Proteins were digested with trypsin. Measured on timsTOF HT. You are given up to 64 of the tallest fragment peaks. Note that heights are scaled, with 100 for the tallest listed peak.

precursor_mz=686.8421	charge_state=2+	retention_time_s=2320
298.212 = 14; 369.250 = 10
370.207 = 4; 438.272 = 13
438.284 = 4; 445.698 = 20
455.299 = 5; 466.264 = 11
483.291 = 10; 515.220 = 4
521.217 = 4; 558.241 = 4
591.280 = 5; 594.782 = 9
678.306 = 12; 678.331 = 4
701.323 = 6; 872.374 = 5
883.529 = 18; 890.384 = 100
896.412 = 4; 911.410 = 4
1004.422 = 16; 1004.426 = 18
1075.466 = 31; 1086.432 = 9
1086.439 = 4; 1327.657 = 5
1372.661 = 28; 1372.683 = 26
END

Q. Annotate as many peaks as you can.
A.
| m/z | ion |
|---|---|
| 591.280 | y5 |
| 678.306 | y6 |
| 890.384 | y8 |
| 445.698 | y8++ |
| 1004.426 | y9 |
| 1075.466 | y10 |
| 594.782 | y11++ |
| 298.212 | b3 |
| 369.250 | b4 |
| 483.291 | b5 |
| 872.374 | y8-H2O |
| 466.264 | b5-NH3 |
| 455.299 | a5 |
| 678.331 | p-NH3++ |

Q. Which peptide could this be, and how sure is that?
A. AIIANPN[Deamidated]SSAEER, secure, 98%

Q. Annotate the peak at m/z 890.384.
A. That's y8 at m/z 890.384, in other words the last 8 residues (PNSSAEER), charge 1+.